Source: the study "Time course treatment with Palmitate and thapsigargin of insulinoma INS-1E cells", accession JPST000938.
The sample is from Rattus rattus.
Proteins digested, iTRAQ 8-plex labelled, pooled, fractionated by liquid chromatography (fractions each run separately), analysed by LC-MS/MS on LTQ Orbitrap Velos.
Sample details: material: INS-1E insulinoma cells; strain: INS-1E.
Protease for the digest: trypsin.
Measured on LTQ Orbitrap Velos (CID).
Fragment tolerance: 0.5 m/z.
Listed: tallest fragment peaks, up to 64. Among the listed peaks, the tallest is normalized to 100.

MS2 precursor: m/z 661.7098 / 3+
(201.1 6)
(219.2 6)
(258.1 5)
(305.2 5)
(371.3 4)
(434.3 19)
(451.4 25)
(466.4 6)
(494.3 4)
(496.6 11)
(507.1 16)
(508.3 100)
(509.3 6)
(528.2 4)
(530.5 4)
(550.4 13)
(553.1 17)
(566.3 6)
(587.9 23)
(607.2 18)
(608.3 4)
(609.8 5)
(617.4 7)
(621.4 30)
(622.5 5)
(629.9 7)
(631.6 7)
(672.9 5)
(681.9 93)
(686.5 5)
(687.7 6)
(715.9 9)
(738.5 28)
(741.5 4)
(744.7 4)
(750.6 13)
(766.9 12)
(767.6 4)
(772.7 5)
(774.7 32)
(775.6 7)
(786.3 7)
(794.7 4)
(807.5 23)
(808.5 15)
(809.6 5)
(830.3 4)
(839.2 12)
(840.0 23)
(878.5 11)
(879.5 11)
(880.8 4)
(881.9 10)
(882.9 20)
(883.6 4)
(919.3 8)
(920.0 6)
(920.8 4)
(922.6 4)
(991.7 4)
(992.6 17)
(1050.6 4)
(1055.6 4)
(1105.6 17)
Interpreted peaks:
ion	m/z
y1 +K[+304.2054]	451.4
y2 +G	508.3
y3 +L	621.4
y4 +E	750.6
y5 +Q	878.5
y6 +L	991.7
y7 2+ +I	553.1
b3 +[+304.2054]-SSS	566.3
b6 +PSE	879.5
b7 +I	992.6
b8 +L	1105.6
b10 2+ +QE	681.9
b11 2+ +L	738.5
b12 2+ +G	766.9
y1-NH3	434.3
b10-H2O 2+	672.9
y6 2+ or b7 2+	496.6
y2 isotope	509.3
y3 isotope	622.5
Leading candidate: [+304.2054]-SSSPSEILQELGK[+304.2054] 0.99
Chemical formula: C72[13C]14H147N21[15N]2O29; Precursor error: -3.5 ppm; Bonds covered: 8 of 12; Protein: Glutaminase kidney isoform, mitochondrial (Gls, P13264); Peptide ends: one end was not made by the enzyme; Residues the ladder does not order: S1-S3, P4-E6